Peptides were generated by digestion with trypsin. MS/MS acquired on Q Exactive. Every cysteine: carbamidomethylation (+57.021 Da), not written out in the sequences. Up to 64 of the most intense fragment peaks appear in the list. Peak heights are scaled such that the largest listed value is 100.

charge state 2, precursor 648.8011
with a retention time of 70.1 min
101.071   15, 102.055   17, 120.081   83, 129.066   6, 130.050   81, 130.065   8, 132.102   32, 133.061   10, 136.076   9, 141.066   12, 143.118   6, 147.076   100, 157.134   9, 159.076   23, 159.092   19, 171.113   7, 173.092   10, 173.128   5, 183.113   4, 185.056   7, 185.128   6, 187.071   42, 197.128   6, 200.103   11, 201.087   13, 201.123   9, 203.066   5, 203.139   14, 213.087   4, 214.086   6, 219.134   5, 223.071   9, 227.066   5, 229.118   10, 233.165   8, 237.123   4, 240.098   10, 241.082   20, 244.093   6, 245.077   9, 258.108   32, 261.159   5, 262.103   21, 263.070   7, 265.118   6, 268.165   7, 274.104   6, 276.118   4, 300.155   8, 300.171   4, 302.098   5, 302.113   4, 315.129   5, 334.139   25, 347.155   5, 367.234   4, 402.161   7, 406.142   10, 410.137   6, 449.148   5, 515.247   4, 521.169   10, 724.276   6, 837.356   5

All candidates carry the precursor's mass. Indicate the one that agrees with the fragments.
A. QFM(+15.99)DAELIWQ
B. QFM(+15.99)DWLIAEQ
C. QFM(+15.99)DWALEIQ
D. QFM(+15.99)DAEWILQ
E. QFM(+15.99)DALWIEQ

Result: B, QFM(+15.99)DWLIAEQ. Count of matched b and y ions: 1 for A, 5 for B, 2 for C, 1 for D and 2 for E.

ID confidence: 98%
Labelled peaks:
  147.076 y1
  120.081 immonium F
  130.050 y1-NH3
  258.108 y2-H2O
  159.092 immonium W
  102.055 immonium E
  101.071 a1
  201.087 internal-AE
  173.092 internal-AE-CO
  521.169 b4-NH3
  406.142 b3-NH3
  157.134 internal-IA-CO
  263.070 internal-M(+15.99)D
  185.128 internal-IA
  724.276 b5
  129.066 y1-H2O
  410.137 internal-FM(+15.99)D
  449.148 internal-M(+15.99)DW
  347.155 y3
  837.356 b6
  276.118 y2
  302.113 internal-DW
  300.171 internal-WL